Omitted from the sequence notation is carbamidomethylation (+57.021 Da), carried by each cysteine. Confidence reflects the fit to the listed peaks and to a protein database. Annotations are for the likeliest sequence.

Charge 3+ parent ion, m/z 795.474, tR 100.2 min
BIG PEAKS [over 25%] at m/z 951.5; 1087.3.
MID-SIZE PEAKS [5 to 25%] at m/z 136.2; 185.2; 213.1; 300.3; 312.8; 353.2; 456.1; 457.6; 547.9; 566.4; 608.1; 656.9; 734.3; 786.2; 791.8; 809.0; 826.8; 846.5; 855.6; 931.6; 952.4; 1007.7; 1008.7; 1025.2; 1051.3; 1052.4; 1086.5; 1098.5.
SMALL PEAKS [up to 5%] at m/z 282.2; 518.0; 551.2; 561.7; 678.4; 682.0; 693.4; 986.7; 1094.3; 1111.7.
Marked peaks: 185.2 -> a2 | 213.1 -> b2 | 353.2 -> b4-H2O | 566.4 -> b12-H2O++ | 951.5 -> y19++ | 1007.7 -> y10 | 1008.7 -> y10 isotope | 1051.3 -> y21++
Likeliest peptide: VIASLPLGIEGVLDAGLPARLPGR
Match probability: 0.60
Alternatives: anything else, 0.40

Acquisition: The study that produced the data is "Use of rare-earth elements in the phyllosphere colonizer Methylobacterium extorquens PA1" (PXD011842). The sample originates from Methylorubrum extorquens PA1. Sample details: strain: PA1; material: bacterial cells. Proteolysis was carried out with trypsin. Which instrument and fragmentation? Orbitrap Fusion and HCD. Fragment m/z values are accurate only to about 0.5.